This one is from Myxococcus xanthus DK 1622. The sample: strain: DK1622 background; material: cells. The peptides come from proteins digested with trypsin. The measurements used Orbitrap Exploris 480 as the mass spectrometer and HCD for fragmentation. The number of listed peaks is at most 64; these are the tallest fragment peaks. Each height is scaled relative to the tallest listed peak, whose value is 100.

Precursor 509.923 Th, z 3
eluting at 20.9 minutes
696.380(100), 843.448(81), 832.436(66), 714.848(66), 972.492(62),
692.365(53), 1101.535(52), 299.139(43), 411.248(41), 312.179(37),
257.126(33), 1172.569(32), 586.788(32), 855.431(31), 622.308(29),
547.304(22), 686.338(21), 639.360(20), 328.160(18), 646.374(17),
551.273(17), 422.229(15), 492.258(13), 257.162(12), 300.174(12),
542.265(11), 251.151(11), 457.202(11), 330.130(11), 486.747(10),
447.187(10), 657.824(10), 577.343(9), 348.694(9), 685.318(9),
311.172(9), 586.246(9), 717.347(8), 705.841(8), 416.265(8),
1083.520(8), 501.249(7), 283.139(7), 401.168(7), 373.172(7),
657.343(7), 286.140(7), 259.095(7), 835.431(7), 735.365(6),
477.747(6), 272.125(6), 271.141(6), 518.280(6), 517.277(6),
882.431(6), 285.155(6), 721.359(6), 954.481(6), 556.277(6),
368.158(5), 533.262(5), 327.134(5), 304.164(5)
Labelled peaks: 312.179: y2, 411.248: y3, 639.360: y5, 696.380: y6, 348.694: y6(2+), 843.448: y7, 422.229: y7(2+), 972.492: y8, 486.747: y8(2+), 1101.535: y9, 551.273: y9(2+), 1172.569: y10, 586.788: y10(2+), 622.308: y11(2+), 657.824: y12(2+), 686.338: y13(2+), 714.848: y14(2+), 285.155: b4, 556.277: b7, 685.318: b8, 954.481: y8-18, 477.747: y8-18(2+), 1083.520: y9-18, 542.265: y9-18(2+), 705.841: y14-18(2+), 257.162: a4, 257.126: internal GGAA, 259.095: internal EE, 271.141: internal GAAA, 272.125: internal AAE, 286.140: internal GEV, 330.130: internal AEE, 401.168: internal AAEE
Best candidate: VGGAAAEEFGEVVHR - high, 99%
Modifications: none
Intensity explained: 64%
Backbone bonds with an ion: 12 of 14
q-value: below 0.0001
Protein: DNA ligase (ligA, Q1D0P7)
Protein's organism: Myxococcus xanthus
Measured neutral mass: 1526.747 Da